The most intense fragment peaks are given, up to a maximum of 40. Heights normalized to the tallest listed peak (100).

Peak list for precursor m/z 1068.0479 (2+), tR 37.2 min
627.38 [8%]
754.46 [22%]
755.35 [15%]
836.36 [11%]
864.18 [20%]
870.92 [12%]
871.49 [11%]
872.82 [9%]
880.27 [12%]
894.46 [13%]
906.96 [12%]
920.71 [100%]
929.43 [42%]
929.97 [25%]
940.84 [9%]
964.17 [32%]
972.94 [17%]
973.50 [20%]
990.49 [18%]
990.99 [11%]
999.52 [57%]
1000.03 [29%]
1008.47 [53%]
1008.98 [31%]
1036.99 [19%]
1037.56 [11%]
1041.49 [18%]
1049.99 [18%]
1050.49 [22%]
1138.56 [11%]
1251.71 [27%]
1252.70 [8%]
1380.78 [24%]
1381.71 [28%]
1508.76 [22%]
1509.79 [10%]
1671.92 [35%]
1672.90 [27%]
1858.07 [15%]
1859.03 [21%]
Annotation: 627.38 = y6; 755.35 = y7; 1381.71 = y13; 754.46 = b6; 1138.56 = b10; 1251.71 = b11; 1380.78 = b12; 1508.76 = b13; 1671.92 = b14; 1858.07 = b16; 929.43 = b16²⁺; 1008.47 = b18²⁺; 920.71 = b16-H2O²⁺; 964.17 = b17-H2O²⁺; 999.52 = b18-H2O²⁺; 1252.70 = b11 isotope; 1509.79 = b13 isotope; 1672.90 = b14 isotope; 1859.03 = b16 isotope
Peptide: LELELRPTGEIEQYSVSAT
How sure: 99%
Theoretical neutral mass: 2134.0794 Da; Mass error: +0.9 ppm; Share of listed intensity explained: 62%; Bonds covered: 8 of 18; Order not fixed by the main ion series: L1-R6, P7-E10, S15-V16, S17-A18

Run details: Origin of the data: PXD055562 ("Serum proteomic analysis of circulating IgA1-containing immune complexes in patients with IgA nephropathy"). The sample is from Homo sapiens. Proteolysis was carried out with trypsin. The mass spectrometer used for acquisition was LTQ Orbitrap Velos. MS2 resolution: low (0.5 m/z tolerance).